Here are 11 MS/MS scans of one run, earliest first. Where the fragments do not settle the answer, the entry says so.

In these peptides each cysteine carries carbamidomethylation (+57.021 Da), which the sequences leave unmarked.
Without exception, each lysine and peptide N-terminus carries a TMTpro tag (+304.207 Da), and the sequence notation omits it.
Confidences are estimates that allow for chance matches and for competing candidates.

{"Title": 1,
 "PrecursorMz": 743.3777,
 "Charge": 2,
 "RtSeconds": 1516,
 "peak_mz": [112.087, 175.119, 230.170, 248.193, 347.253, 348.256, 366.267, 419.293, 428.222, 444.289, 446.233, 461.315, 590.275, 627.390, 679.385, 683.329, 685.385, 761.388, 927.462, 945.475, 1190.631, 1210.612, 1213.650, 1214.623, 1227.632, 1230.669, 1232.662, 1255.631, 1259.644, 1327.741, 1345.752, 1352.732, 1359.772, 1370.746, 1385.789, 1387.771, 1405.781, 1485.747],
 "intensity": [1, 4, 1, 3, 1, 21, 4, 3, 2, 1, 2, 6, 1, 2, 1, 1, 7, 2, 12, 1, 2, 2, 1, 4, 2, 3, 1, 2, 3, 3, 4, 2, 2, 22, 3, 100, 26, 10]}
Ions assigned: {"175.119": "y(1)", "761.388": "y(7)", "461.315": "b(1)", "927.462": "y(9)-H3PO4", "627.390": "b(3)-H3PO4", "1213.650": "b(9)-H3PO4", "1485.747": "parent", "112.087": "imm(R-NH3)"}
Potential peptides:
* RPS[Phospho]NVSQASR [fairly confident, 85%]
Calculated monoisotopic mass: 1484.7421 Da

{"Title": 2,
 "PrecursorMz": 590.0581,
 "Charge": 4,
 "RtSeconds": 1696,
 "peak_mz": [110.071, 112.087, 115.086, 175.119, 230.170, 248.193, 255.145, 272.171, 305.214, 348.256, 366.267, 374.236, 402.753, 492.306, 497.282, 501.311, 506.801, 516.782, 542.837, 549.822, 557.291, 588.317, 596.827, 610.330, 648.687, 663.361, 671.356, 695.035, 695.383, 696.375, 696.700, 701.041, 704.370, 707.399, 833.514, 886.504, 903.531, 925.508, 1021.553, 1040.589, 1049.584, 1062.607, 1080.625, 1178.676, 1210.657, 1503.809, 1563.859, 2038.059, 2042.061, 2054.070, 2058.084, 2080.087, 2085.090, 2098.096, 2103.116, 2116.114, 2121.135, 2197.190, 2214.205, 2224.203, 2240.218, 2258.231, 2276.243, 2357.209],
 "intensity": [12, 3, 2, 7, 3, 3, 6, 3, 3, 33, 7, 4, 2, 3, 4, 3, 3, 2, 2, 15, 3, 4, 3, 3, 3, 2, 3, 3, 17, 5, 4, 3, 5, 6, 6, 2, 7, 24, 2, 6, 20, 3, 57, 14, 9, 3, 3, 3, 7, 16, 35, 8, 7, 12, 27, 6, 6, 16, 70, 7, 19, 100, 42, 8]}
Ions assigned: {"175.119": "y(1)", "272.171": "y(2)", "497.282": "y(4)", "695.383": "y(6)", "1049.584": "y(9)", "903.531": "b(6)", "1040.589": "b(7)", "255.145": "y(2)-NH3", "516.782": "y(9)-NH3^2", "610.330": "y(11)-H3PO4^2", "886.504": "b(6)-NH3", "1210.657": "b(9)-H3PO4", "2357.209": "parent", "110.071": "imm(H)", "112.087": "imm(R-NH3)", "305.214": "tag ion"}
Potential peptides:
* RSNGLAHTS[Phospho]PTRPTPQPR [leaning, 80%]
* RSNGLAHT[Phospho]SPTRPTPQPR [doubtful, 10%]
Taxon: Rattus norvegicus

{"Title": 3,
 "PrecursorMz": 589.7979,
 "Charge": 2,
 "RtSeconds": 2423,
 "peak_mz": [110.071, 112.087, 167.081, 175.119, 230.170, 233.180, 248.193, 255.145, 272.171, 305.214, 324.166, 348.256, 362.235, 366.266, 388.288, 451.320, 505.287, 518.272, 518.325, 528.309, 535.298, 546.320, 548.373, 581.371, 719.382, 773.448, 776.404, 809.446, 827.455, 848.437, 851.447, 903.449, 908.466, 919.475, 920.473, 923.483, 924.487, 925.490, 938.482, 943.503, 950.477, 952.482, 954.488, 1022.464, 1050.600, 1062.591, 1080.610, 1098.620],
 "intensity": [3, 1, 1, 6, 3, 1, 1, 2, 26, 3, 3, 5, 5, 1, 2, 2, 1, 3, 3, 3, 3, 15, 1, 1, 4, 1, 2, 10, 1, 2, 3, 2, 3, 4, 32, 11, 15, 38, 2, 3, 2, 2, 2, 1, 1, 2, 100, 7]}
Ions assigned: {"175.119": "y(1)", "272.171": "y(2)", "362.235": "b(1)", "546.320": "b(3)", "255.145": "y(2)-NH3", "535.298": "y(5)-H3PO4", "719.382": "y(7)-H3PO4", "528.309": "b(3)-H2O", "809.446": "b(6)-H3PO4", "518.325": "a(3)", "112.087": "imm(R-NH3)", "305.214": "tag ion"}
Potential peptides:
* GPSPPS[Phospho]PR [confident, 98%]
Calculated monoisotopic mass: 1177.5817 Da

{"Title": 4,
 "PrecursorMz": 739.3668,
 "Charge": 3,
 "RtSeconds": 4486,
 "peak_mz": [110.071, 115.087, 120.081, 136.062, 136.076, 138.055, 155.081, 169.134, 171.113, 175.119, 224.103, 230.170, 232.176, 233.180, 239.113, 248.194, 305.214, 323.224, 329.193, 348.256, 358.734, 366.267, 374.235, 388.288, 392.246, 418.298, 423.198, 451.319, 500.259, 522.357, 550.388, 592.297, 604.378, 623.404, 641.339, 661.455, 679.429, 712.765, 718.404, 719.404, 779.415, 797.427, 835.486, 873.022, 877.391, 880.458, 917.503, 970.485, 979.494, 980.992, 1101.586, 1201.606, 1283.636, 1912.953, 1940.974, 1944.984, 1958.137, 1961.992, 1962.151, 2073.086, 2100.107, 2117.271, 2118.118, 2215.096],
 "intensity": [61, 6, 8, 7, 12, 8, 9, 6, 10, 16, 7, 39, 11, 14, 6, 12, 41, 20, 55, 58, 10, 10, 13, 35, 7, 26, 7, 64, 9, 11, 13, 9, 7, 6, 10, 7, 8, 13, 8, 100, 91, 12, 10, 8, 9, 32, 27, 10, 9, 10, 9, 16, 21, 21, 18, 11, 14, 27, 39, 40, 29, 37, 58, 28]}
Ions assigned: {"175.119": "y(1)", "329.193": "y(3)", "877.391": "y(9)", "418.298": "b(1)", "604.378": "b(2)", "719.404": "b(3)", "917.503": "b(5)", "1101.586": "b(7)", "779.415": "y(9)-H3PO4", "880.458": "y(10)-H3PO4", "1201.606": "y(13)-H3PO4", "423.198": "internal-TPSH", "110.071": "imm(H)", "305.214": "tag ion"}
Potential peptides:
* IWDPTPSHTPAGAAT[Phospho]PGR [fairly confident, 95%]
Calculated monoisotopic mass: 2215.0748 Da

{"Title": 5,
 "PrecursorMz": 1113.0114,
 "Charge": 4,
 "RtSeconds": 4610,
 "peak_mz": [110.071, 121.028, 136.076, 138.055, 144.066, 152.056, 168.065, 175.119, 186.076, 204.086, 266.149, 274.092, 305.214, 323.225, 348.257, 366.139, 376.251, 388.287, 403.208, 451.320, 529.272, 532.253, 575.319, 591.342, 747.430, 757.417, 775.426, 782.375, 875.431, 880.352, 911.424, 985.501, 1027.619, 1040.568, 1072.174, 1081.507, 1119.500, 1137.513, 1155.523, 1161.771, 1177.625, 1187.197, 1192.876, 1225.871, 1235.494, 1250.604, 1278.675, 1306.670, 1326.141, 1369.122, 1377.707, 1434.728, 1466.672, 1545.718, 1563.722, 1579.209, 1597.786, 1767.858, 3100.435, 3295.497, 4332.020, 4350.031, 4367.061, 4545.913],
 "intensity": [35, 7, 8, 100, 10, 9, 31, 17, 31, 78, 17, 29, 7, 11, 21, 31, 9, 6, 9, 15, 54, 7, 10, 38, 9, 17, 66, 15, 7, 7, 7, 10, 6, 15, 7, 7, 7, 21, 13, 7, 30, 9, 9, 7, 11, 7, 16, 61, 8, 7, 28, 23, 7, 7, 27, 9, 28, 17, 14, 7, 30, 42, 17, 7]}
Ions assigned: {"175.119": "y(1)", "529.272": "y(4)", "880.352": "y(7)", "1235.494": "y(10)", "376.251": "b(1)", "591.342": "b(3)", "775.426": "b(5)", "1040.568": "b(8)", "1177.625": "b(9)", "1306.670": "b(10)", "1377.707": "b(11)", "1434.728": "b(12)", "1597.786": "b(13)", "985.501": "b(17)^2", "1326.141": "b(23)^2", "1072.174": "b(28)^3", "782.375": "y(7)-H3PO4", "911.424": "y(8)-H3PO4", "1137.513": "y(10)-H3PO4", "1250.604": "y(11)-H3PO4", "1466.672": "y(13)-H3PO4", "1563.722": "y(14)-H3PO4", "757.417": "b(5)-H2O", "1767.858": "b(15)-H2O", "348.257": "a(1)", "747.430": "a(5)", "1278.675": "a(10)", "266.149": "internal-PPA", "403.208": "internal-PPAH", "532.253": "internal-PPAHE", "110.071": "imm(H)", "136.076": "imm(Y)", "305.214": "tag ion"}
Potential peptides:
* ASQPSPPAHEAGYSTLAQSYTSDHPSELPEEPSS[Phospho]PQER [leaning, 80%]
* ASQPSPPAHEAGYSTLAQSYTSDHPSELPEEPS[Phospho]SPQER [doubtful, 20%]
Taxon: Rattus norvegicus

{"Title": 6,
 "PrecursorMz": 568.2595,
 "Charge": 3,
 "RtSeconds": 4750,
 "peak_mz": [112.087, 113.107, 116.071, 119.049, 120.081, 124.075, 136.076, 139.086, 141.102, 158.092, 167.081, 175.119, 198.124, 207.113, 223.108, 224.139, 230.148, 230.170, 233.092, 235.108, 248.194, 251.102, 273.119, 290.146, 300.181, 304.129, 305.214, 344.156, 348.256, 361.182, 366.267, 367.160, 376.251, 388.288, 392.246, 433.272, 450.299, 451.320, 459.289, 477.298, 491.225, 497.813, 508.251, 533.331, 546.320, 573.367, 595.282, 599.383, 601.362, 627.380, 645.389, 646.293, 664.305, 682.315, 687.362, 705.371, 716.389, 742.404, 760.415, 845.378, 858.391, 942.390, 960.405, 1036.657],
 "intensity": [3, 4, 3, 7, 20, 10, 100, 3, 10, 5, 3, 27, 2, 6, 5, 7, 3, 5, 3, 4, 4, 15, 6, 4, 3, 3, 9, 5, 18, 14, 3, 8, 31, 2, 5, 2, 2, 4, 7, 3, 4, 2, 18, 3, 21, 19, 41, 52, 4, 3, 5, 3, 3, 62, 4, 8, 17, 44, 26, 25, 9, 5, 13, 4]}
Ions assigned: {"175.119": "y(1)", "290.146": "y(2)", "361.182": "y(3)", "508.251": "y(4)", "595.282": "y(5)", "682.315": "y(6)", "845.378": "y(7)", "960.405": "y(8)", "376.251": "b(1)", "477.298": "b(2)", "858.391": "b(5)", "158.092": "y(1)-NH3", "273.119": "y(2)-NH3", "344.156": "y(3)-NH3", "491.225": "y(4)-NH3", "664.305": "y(6)-H2O", "942.390": "y(8)-H2O", "459.289": "b(2)-H2O", "546.320": "b(3)-H3PO4", "645.389": "b(4)-H3PO4", "760.415": "b(5)-H3PO4", "348.256": "a(1)", "207.113": "internal-SF-CO", "223.108": "internal-YS-CO", "233.092": "internal-YS-H2O", "235.108": "internal-SF", "251.102": "internal-YS", "112.087": "imm(R-NH3)", "120.081": "imm(F)", "136.076": "imm(Y)", "305.214": "tag ion"}
Potential peptides:
* ATS[Phospho]VDYSSFADR [fairly confident, 90%]
* AT[Phospho]SVDYSSFADR [doubtful, 10%]
Calculated monoisotopic mass: 1701.7572 Da | Taxon: Rattus norvegicus

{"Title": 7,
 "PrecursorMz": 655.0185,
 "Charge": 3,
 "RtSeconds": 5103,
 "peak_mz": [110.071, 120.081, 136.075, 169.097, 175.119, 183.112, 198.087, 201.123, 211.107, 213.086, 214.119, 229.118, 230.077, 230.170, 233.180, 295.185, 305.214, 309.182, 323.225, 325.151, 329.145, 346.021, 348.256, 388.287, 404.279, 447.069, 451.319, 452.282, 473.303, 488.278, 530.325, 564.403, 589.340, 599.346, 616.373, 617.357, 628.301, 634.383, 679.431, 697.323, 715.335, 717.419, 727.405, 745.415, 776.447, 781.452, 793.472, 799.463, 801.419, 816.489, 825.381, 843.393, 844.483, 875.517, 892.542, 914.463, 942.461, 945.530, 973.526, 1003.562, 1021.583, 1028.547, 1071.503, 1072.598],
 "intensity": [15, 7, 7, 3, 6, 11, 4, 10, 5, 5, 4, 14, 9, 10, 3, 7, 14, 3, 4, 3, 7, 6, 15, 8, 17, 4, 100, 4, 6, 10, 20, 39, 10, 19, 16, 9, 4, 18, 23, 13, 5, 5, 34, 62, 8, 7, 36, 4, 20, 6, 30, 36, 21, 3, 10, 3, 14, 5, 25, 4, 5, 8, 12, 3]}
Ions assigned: {"451.319": "y(1)", "564.403": "y(2)", "679.431": "y(3)", "793.472": "y(4)", "892.542": "y(5)", "1021.583": "y(6)", "404.279": "b(1)", "628.301": "b(3)", "715.335": "b(4)", "843.393": "b(5)", "942.461": "b(6)", "1071.503": "b(7)", "776.447": "y(4)-NH3", "875.517": "y(5)-NH3", "473.303": "b(2)-H3PO4", "530.325": "b(3)-H3PO4", "617.357": "b(4)-H3PO4", "697.323": "b(4)-H2O", "745.415": "b(5)-H3PO4", "825.381": "b(5)-H2O", "844.483": "b(6)-H3PO4", "973.526": "b(7)-H3PO4", "1072.598": "b(8)-H3PO4", "914.463": "a(6)", "201.123": "internal-VE-CO", "211.107": "internal-VE-H2O", "214.119": "internal-VN", "229.118": "internal-VE", "230.077": "internal-ND", "329.145": "internal-VND", "305.214": "tag ion"}
Potential peptides:
* VS[Phospho]GSQVEVNDIK [confident, 99%]
Calculated monoisotopic mass: 1962.0320 Da

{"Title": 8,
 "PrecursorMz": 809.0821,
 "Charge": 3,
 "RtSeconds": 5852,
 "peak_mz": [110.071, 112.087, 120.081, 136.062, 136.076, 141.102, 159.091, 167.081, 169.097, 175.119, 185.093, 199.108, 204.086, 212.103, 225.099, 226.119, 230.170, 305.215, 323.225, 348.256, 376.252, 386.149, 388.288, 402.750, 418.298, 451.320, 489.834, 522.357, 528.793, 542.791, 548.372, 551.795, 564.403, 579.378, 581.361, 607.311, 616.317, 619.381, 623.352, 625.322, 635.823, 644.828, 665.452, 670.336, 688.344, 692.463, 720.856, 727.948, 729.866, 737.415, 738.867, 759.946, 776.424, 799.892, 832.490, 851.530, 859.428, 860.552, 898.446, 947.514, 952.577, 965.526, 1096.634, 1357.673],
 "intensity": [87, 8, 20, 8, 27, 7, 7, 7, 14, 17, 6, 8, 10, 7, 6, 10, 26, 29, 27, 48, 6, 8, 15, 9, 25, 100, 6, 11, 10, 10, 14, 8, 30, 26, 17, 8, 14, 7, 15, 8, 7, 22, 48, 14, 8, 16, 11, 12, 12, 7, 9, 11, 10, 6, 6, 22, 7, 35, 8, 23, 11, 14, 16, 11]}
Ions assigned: {"451.320": "y(1)", "564.403": "y(2)", "665.452": "y(3)", "851.530": "y(4)", "952.577": "y(5)", "1096.634": "y(7)", "418.298": "b(1)", "581.361": "b(2)", "737.415": "b(4)-H3PO4", "965.526": "b(6)-H3PO4", "551.795": "b(7)-H3PO4^2", "616.317": "b(8)-H3PO4^2", "644.828": "b(9)-H3PO4^2", "688.344": "b(10)-H3PO4^2", "738.867": "b(11)-H3PO4^2", "776.424": "parent-H3PO4^3", "110.071": "imm(H)", "136.076": "imm(Y)", "159.091": "imm(W)", "305.215": "tag ion"}
Potential peptides:
* LYSS[Phospho]IDHEGSTWTIK [tentative, 55%]
* LYS[Phospho]SIDHEGSTWTIK [tentative, 45%]
Taxon: Rattus norvegicus

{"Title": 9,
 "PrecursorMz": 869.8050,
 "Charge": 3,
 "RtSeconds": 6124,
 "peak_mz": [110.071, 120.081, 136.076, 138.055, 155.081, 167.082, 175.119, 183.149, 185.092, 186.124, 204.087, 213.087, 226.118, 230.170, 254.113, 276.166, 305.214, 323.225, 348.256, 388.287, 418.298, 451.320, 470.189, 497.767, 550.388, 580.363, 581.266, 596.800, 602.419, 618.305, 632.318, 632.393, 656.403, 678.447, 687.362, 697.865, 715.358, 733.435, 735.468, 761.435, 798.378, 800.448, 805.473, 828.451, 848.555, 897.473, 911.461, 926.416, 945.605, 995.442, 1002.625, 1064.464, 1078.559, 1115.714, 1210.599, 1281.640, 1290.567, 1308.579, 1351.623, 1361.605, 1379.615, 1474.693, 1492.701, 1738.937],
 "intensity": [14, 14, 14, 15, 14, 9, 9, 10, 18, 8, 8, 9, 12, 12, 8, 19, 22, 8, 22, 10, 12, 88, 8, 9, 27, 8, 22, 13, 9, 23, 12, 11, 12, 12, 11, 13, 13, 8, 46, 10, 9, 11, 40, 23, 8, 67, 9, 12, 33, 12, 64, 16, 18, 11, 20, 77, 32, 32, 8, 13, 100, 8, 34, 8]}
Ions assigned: {"451.320": "y(1)", "550.388": "y(2)", "678.447": "y(3)", "735.468": "y(4)", "848.555": "y(5)", "945.605": "y(6)", "1002.625": "y(7)", "1115.714": "y(8)", "418.298": "b(1)", "656.403": "b(3)", "828.451": "b(5)", "995.442": "b(6)", "1308.579": "b(9)", "1379.615": "b(10)", "1492.701": "b(11)", "897.473": "b(6)-H3PO4", "497.767": "b(7)-H3PO4^2", "581.266": "b(8)-H2O^2", "1210.599": "b(9)-H3PO4", "1290.567": "b(9)-H2O", "1281.640": "b(10)-H3PO4", "1361.605": "b(10)-H2O", "1474.693": "b(11)-H2O", "697.865": "b(11)-H3PO4^2", "1351.623": "a(10)", "155.081": "internal-GP", "167.082": "internal-PS-H2O", "185.092": "internal-PS", "110.071": "imm(H)", "305.214": "tag ion"}
Potential peptides:
* LTHGDS[Phospho]PSEALIGPLGQVK [confident, 99%]
Calculated monoisotopic mass: 2606.3966 Da | Taxon: Rattus norvegicus

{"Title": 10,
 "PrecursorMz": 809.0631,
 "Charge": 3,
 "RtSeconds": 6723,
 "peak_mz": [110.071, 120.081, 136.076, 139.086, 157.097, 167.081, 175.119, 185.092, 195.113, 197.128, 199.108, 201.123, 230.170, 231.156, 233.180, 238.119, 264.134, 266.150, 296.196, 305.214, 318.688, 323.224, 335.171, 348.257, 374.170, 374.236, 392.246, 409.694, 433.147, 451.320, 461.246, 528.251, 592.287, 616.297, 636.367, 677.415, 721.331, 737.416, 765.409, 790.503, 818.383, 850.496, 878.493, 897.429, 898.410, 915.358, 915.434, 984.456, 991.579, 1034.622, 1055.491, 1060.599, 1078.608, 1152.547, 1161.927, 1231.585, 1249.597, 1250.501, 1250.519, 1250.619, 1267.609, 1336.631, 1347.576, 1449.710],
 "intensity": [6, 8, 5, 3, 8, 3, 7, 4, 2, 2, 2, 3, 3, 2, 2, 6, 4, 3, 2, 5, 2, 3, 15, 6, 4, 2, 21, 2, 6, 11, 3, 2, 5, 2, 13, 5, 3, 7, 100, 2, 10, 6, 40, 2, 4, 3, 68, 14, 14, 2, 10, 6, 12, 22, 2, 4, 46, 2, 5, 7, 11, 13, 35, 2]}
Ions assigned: {"175.119": "y(1)", "461.246": "y(4)", "592.287": "y(5)", "721.331": "y(6)", "818.383": "y(7)", "409.694": "y(7)^2", "915.434": "y(8)", "1250.519": "y(11)", "1347.576": "y(12)", "392.246": "b(1)", "636.367": "b(3)", "765.409": "b(4)", "878.493": "b(5)", "991.579": "b(6)", "1078.608": "b(7)", "897.429": "y(8)-H2O", "898.410": "y(8)-NH3", "984.456": "y(9)-H3PO4", "1055.491": "y(10)-H3PO4", "528.251": "y(10)-H3PO4^2", "1152.547": "y(11)-H3PO4", "1249.597": "y(12)-H3PO4", "1336.631": "y(13)-H3PO4", "1449.710": "y(14)-H3PO4", "1060.599": "b(7)-H2O", "737.416": "a(4)", "850.496": "a(5)", "157.097": "internal-SP-CO", "167.081": "internal-SP-H2O", "185.092": "internal-SP", "195.113": "internal-PP", "201.123": "internal-IS", "266.150": "internal-PPA", "374.170": "internal-PFE", "433.147": "internal-PPAS[Phospho]", "120.081": "imm(F)", "305.214": "tag ion"}
Potential peptides:
* SPFEIISPPAS[Phospho]PPEMTGQR [confident, 99%]
Calculated monoisotopic mass: 2424.1721 Da

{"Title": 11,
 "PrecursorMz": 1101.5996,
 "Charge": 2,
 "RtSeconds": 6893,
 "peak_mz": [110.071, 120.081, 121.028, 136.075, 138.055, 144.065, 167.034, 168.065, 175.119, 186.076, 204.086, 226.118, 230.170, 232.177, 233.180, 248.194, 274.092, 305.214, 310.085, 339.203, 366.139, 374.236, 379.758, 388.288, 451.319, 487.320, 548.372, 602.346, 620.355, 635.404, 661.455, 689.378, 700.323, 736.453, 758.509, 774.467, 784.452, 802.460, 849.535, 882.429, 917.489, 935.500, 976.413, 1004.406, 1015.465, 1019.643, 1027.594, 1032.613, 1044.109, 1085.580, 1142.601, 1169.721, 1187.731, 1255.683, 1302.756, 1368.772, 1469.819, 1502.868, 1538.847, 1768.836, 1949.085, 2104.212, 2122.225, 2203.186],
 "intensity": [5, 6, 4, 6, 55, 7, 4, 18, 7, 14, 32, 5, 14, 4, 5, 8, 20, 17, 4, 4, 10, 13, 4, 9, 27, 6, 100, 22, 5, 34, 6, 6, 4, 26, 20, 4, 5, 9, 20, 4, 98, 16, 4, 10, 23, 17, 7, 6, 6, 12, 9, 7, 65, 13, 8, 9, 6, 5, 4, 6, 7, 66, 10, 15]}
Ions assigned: {"451.319": "y(1)", "548.372": "y(2)", "635.404": "y(3)", "736.453": "y(4)", "849.535": "y(5)", "1019.643": "y(7)", "1187.731": "y(9)", "1302.756": "y(10)", "1502.868": "y(12)", "700.323": "b(3)", "1015.465": "b(6)", "1169.721": "y(9)-H2O", "487.320": "b(2)-H3PO4", "602.346": "b(3)-H3PO4", "689.378": "b(4)-H3PO4", "802.460": "b(5)-H3PO4", "882.429": "b(5)-H2O", "917.489": "b(6)-H3PO4", "1085.580": "b(8)-H3PO4", "1142.601": "b(9)-H3PO4", "1255.683": "b(10)-H3PO4", "1368.772": "b(11)-H3PO4", "1469.819": "b(12)-H3PO4", "226.118": "internal-PAG", "339.203": "internal-PAGL", "305.214": "tag ion"}
Potential peptides:
* S[Phospho]LDSLDPAGLLTSPK [confident, 99%]
Calculated monoisotopic mass: 2201.1842 Da | Taxon: Rattus norvegicus

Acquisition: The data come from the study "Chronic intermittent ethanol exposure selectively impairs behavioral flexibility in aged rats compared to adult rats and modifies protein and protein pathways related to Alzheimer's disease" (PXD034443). Material from Rattus norvegicus was analysed. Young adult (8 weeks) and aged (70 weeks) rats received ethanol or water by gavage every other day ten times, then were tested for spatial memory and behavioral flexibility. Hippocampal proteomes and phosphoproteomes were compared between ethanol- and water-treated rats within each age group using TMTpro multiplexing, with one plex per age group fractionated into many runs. Sample conditions: material: hippocampus; time: aged (70 weeks old at start); extract: phosphopeptide enrichment; tmt mix: ethanol gavage and water gavage rats; fraction: 5. The digesting enzyme was trypsin. For these measurements the instrument was Q Exactive HF.